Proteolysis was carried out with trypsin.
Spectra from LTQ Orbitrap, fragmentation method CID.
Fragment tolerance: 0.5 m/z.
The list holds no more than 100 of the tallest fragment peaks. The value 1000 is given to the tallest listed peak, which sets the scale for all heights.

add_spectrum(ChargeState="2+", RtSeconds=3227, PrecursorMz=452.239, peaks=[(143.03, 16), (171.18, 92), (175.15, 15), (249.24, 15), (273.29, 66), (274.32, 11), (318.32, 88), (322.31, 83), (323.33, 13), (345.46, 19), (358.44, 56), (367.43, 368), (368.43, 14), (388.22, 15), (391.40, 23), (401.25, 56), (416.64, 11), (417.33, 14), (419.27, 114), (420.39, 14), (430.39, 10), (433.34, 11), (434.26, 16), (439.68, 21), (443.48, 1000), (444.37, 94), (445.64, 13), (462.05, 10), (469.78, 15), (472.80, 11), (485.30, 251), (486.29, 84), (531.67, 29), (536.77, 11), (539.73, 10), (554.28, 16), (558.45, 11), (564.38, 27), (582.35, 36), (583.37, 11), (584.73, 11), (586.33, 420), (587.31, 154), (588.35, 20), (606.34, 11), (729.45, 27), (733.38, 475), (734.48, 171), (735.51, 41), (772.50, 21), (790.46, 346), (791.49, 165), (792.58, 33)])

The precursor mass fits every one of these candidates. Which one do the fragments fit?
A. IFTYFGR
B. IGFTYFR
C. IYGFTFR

Selected: B, IGFTYFR.

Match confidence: confident, 99%
Assignments: b2 (171.18) | b3 (318.32) | y2 (322.31) | y5(2+) (367.43) | b4-H2O (401.25) | b4 (419.27) | b4 M+1 (420.39) | p-H2O(2+) (443.48) | y3 (485.30) | y3 M+1 (486.29) | b5-H2O (564.38) | b5 (582.35) | b5 M+1 (583.37) | y4 (586.33) | y4 M+1 (587.31) | b6 (729.45) | y5 (733.38) | y5 M+1 (734.48) | y6-H2O (772.50) | y6 (790.46) | y6 M+1 (791.49)